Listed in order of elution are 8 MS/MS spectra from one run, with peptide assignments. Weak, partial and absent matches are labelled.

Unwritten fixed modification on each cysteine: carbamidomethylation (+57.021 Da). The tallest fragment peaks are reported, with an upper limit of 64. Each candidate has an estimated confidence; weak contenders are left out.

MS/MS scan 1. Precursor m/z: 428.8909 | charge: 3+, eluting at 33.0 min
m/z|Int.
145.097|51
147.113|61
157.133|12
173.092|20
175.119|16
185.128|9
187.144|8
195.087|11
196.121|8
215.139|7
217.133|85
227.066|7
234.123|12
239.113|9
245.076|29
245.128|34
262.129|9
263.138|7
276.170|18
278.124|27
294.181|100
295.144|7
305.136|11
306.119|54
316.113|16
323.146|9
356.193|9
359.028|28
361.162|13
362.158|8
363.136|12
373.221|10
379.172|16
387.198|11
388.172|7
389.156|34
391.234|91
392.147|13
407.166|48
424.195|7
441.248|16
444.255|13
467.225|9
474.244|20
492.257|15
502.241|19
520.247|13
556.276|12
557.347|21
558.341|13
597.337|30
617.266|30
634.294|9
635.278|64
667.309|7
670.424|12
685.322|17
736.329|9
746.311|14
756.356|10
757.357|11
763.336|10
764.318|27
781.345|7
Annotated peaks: {"147.113": "y(1) +K", "294.181": "y(2) +F", "391.234": "y(3) +P", "196.121": "y(3)++", "323.146": "b(3) +QGH", "424.195": "b(4) +T", "781.345": "b(7) +LDE", "276.170": "y(2)-H2O", "373.221": "y(3)-H2O", "305.136": "b(3)-H2O", "306.119": "b(3)-NH3", "407.166": "b(4)-NH3", "520.247": "b(5)-NH3", "634.294": "b(6)-H2O", "635.278": "b(6)-NH3", "763.336": "b(7)-H2O", "764.318": "b(7)-NH3", "467.225": "internal HTLD"}
Leading candidate: QGHTLDEIPFK, probability 95%
PTMs: none
Matched intensity: 41%
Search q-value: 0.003
From protein: Amino-acid permease inda1 (MMYC01_206330, A0A175W048)
Protein positions: 457-467

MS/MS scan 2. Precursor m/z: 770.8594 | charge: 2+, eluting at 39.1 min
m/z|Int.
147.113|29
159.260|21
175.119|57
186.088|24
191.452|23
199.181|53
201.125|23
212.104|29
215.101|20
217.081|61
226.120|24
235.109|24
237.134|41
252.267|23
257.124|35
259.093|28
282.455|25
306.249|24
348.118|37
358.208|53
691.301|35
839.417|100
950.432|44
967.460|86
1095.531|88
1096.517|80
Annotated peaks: {"175.119": "y(1) +R", "839.417": "y(7)", "967.460": "y(8) +Q", "1095.531": "y(10) +GA", "217.081": "b(2) +TD", "950.432": "y(8)-NH3", "186.088": "internal QG", "201.125": "internal SI", "257.124": "internal GAQ"}
Leading candidate: TDTGAGAQGSIEFMR, probability 85%; else something unlisted, probability 15%
PTMs: none
Matched intensity: 48%
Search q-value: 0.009
From protein: CENP-V/GFA domain-containing protein (MMYC01_203949, A0A175WBB7)
Protein positions: 75-89

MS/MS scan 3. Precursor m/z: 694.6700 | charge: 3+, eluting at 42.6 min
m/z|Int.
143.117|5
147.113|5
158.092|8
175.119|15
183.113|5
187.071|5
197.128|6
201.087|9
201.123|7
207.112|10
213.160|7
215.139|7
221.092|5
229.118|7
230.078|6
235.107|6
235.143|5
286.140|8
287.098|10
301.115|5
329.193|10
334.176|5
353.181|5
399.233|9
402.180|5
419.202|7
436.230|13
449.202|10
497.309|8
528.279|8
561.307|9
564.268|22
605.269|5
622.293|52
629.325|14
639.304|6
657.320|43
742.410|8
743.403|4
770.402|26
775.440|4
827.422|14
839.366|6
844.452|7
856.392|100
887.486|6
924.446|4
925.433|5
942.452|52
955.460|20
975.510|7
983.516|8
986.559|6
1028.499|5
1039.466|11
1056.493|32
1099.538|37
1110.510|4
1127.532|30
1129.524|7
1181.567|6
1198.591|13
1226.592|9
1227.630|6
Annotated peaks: no assignments
Leading candidate: no confident match

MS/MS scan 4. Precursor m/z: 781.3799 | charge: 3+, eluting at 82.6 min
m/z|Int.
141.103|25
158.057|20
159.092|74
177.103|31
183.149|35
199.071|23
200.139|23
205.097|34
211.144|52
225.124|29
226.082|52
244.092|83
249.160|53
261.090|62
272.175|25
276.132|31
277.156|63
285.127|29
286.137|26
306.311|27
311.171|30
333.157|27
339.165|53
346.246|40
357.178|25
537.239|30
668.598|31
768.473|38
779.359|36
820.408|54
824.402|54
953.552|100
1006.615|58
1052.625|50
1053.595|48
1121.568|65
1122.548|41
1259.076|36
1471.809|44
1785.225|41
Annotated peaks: {"346.246": "y(3) +KAK", "820.408": "y(7)", "244.092": "b(2) +EN", "357.178": "b(3) +L", "200.139": "y(2)-H2O", "226.082": "b(2)-H2O", "339.165": "b(3)-H2O", "333.157": "internal GFQ", "159.092": "imm(W)"}
Leading candidate: ENLAGFQQWFGMLTDEEKAK, probability 85%; else something unlisted, probability 15%
PTMs: none
Matched intensity: 25%
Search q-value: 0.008
From protein: Importin subunit beta-5 (MMYC01_201569, A0A175WBV6)
Protein positions: 1000-1019

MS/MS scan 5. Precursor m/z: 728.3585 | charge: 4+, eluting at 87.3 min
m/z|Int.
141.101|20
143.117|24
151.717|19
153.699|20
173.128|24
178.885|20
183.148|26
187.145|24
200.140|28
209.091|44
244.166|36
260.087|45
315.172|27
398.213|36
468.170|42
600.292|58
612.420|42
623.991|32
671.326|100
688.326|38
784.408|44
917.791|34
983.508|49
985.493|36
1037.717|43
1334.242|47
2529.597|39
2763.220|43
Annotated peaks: {"398.213": "y(3) +HNK", "600.292": "y(5) +AM", "671.326": "y(6) +A", "784.408": "y(7) +L", "983.508": "y(9) +AQ", "209.091": "b(2)-H2O", "468.170": "b(5)-H2O", "260.087": "internal SGD"}
Leading candidate: EPSGDATVDAVVKDTDDLVAQLAAMHNK, probability 60%; else something unlisted, probability 40%

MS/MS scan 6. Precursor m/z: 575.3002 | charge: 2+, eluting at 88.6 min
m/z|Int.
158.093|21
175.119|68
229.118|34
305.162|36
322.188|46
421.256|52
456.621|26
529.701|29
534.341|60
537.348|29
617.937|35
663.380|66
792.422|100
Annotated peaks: {"175.119": "y(1) +R", "322.188": "y(2) +F", "421.256": "y(3) +V", "534.341": "y(4) +L", "663.380": "y(5) +E", "158.093": "y(1)-NH3", "305.162": "y(2)-NH3"}
Leading candidate: DKGDAELVFR, probability 80%; else something unlisted, probability 20%

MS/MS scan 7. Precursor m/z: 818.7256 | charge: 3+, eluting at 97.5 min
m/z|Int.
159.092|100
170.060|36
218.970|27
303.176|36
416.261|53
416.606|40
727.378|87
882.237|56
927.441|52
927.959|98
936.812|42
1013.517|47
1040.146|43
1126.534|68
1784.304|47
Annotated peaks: {"303.176": "y(2) +QR", "416.261": "y(3) +L", "727.378": "y(11)++", "927.441": "y(15)++", "159.092": "imm(W)"}
Leading candidate: WEDGLGVEDEVRDFIYDLQR, probability 60%; else something unlisted, probability 40%

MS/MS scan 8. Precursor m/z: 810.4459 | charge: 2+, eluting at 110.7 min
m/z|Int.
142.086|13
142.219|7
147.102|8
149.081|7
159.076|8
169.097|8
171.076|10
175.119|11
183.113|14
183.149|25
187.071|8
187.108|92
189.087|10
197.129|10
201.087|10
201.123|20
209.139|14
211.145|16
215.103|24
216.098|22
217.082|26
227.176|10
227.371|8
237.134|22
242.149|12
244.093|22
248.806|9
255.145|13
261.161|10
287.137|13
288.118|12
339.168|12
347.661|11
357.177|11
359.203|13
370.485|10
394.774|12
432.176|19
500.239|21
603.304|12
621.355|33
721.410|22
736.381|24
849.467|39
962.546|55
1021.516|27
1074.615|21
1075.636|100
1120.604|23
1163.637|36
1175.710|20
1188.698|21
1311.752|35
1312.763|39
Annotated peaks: {"175.119": "y(1) +R", "849.467": "y(7)", "962.546": "y(8) +L", "1075.636": "y(9) +I", "187.071": "b(2) +GE", "288.118": "b(3) +T", "159.076": "a(2)"}
Leading candidate: GETAVSILAKEM(ox)AKR, probability 50%; else something unlisted, probability 50%

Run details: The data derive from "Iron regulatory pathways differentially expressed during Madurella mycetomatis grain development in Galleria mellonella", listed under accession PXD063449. Organism of origin: Madurella mycetomatis. Madurella mycetomatis grain formation was studied in a Galleria mellonella larval infection model by transcriptomics. Sample details: strain: MM55; material: mycelia; treatment: iron limitation; time: 7 days; medium: iron-deplete yeast nitrogen base with glucose and glutamine, pH 6.5; extract: SDS lysate, FASP tryptic digest. Protein cleavage by trypsin. Measured on Q Exactive (HCD).